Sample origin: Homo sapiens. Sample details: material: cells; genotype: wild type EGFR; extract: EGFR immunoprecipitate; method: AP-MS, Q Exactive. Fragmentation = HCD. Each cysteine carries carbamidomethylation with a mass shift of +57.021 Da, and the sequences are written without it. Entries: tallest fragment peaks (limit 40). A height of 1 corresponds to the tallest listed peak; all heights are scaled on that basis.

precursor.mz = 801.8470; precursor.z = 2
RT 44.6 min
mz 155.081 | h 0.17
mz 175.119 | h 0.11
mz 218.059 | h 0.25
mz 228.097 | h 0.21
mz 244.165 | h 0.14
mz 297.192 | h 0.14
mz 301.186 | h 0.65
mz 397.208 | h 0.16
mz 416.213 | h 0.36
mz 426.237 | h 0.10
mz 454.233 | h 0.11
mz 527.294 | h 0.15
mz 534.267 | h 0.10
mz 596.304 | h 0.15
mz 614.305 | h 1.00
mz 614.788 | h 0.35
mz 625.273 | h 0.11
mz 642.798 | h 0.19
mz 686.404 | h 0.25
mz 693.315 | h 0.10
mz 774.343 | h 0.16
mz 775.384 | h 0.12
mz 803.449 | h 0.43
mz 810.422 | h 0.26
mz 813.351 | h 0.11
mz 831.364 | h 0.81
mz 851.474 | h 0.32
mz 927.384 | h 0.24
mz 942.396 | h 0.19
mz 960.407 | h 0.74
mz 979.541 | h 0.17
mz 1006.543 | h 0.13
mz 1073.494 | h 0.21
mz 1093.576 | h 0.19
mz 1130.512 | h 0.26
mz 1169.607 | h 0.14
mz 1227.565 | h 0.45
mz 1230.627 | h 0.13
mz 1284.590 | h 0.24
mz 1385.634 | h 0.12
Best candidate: GCTGPGLEGCPTN(+0.98)GPK (99%)
Mods: deamidation on N13 | Formula: C64H103N19O25S2 | Precursor error: -1.2 ppm | Protein: Epidermal growth factor receptor (EGFR, P00533) | Observed mass: 1601.679 Da | Order taken from the database: G1-C2, C10-T12, P15-K16
Identified fragments:
mz 155.081 | h 0.17 | assignment internal-GP
mz 175.119 | h 0.11 | assignment unknown
mz 218.059 | h 0.25 | assignment b2
mz 228.097 | h 0.21 | assignment unknown
mz 244.165 | h 0.14 | assignment y2
mz 297.192 | h 0.14 | assignment unknown
mz 301.186 | h 0.65 | assignment y3
mz 397.208 | h 0.16 | assignment internal-PGLE
mz 416.213 | h 0.36 | assignment y4
mz 426.237 | h 0.10 | assignment unknown
mz 454.233 | h 0.11 | assignment unknown
mz 527.294 | h 0.15 | assignment unknown
mz 534.267 | h 0.10 | assignment unknown
mz 596.304 | h 0.15 | assignment y6-H2O
mz 614.305 | h 1.00 | assignment unknown
mz 614.788 | h 0.35 | assignment unknown
mz 625.273 | h 0.11 | assignment b7-H2O
mz 642.798 | h 0.19 | assignment y13²⁺
mz 686.404 | h 0.25 | assignment unknown
mz 693.315 | h 0.10 | assignment y14²⁺
mz 774.343 | h 0.16 | assignment y7
mz 775.384 | h 0.12 | assignment unknown
mz 803.449 | h 0.43 | assignment unknown
mz 810.422 | h 0.26 | assignment unknown
mz 813.351 | h 0.11 | assignment y8-H2O
mz 831.364 | h 0.81 | assignment y8
mz 851.474 | h 0.32 | assignment unknown
mz 927.384 | h 0.24 | assignment unknown
mz 942.396 | h 0.19 | assignment y9-H2O
mz 960.407 | h 0.74 | assignment y9
mz 979.541 | h 0.17 | assignment unknown
mz 1006.543 | h 0.13 | assignment unknown
mz 1073.494 | h 0.21 | assignment y10
mz 1093.576 | h 0.19 | assignment unknown
mz 1130.512 | h 0.26 | assignment y11
mz 1169.607 | h 0.14 | assignment unknown
mz 1227.565 | h 0.45 | assignment y12
mz 1230.627 | h 0.13 | assignment unknown
mz 1284.590 | h 0.24 | assignment y13
mz 1385.634 | h 0.12 | assignment y14